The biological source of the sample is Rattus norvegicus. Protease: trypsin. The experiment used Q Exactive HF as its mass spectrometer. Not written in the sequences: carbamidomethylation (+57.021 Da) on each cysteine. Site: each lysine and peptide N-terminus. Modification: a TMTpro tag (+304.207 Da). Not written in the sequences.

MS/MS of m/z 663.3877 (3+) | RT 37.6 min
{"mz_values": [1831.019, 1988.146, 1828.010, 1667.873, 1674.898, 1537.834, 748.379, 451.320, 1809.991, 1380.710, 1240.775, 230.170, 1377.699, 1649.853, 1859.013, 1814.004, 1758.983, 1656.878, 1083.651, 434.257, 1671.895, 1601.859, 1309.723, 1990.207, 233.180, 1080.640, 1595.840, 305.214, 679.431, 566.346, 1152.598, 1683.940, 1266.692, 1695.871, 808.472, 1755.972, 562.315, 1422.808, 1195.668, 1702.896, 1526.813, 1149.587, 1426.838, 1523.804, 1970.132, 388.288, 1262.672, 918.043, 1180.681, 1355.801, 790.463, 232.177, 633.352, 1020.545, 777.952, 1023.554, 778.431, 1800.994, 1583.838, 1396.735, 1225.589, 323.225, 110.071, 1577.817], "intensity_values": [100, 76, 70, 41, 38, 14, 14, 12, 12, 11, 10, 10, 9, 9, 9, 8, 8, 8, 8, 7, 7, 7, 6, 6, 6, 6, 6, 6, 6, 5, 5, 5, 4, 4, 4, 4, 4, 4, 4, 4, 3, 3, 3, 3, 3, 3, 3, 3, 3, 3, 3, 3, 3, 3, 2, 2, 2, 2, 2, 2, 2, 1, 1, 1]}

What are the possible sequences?
EQADKELDK
Match probability: 99%

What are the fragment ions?
451.320: y1 | 566.346: y2 | 679.431: y3 | 808.472: y4 | 1240.775: y5 | 1355.801: y6 | 1426.838: y7 | 777.952: y8++ | 434.257: b1 | 562.315: b2 | 633.352: b3 | 748.379: b4 | 1180.681: b5 | 1309.723: b6 | 1422.808: b7 | 1537.834: b8 | 790.463: y4-H2O | 1988.146: parent | 305.214: cleaved tag

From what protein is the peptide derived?
Exopolyphosphatase PRUNE1 (Prune1, Q6AYG3), residues 382 to 390.